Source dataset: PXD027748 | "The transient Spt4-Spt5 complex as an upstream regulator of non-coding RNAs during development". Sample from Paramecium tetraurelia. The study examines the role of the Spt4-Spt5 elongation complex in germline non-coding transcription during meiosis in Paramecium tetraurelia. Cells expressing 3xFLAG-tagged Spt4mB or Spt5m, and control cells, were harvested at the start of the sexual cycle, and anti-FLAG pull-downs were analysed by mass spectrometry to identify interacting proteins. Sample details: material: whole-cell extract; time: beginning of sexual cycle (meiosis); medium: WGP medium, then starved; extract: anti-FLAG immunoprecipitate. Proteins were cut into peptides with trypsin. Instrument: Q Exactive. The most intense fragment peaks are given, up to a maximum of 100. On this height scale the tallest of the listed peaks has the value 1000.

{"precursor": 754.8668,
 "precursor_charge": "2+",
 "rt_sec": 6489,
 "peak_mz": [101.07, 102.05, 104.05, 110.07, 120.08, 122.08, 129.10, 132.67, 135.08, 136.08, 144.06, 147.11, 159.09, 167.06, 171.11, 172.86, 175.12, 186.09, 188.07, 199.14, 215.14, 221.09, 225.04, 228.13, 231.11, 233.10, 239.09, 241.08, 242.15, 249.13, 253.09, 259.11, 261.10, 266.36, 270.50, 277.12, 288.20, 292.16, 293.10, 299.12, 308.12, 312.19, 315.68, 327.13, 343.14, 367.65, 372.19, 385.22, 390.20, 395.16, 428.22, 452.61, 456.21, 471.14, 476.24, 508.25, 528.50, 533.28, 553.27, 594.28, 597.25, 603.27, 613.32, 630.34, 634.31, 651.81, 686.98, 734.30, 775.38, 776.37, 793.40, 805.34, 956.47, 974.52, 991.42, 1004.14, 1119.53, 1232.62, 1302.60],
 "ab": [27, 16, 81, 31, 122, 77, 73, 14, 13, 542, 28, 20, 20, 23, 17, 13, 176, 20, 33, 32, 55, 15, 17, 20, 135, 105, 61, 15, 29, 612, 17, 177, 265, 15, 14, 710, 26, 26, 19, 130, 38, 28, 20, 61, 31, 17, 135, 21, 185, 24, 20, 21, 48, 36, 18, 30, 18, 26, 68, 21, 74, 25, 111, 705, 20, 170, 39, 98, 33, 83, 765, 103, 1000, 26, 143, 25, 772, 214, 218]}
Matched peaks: 102.05 is a1, 104.05 is M immonium, 120.08 is F immonium, 136.08 is Y immonium, 175.12 is y1, 228.13 is int NL, 249.13 is a2, 259.11 is b2-H2O, 277.12 is b2, 288.20 is y2, 315.68 is y5^2, 327.13 is int YY, 343.14 is int PMN, 372.19 is b3-H2O, 385.22 is y3-NH3, 390.20 is b3, 533.28 is y4, 553.27 is b4, 613.32 is y5-NH3, 630.34 is y5, 776.37 is y6-NH3, 793.40 is y6, 956.47 is y7, 1119.53 is y8, 1232.62 is y9
Best hit: EFLYYYPMNLR [99%]
Modifications: none; Theoretical neutral mass: 1507.7170 Da; Explained intensity: 72%; Backbone bonds with an ion: 8 of 10; Source protein: leucine--tRNA ligase (GSPATT00004878001, A0BIY8); Neutral mass: 1507.719 Da; Order not shown by the fragments: E1-F2, M8-N9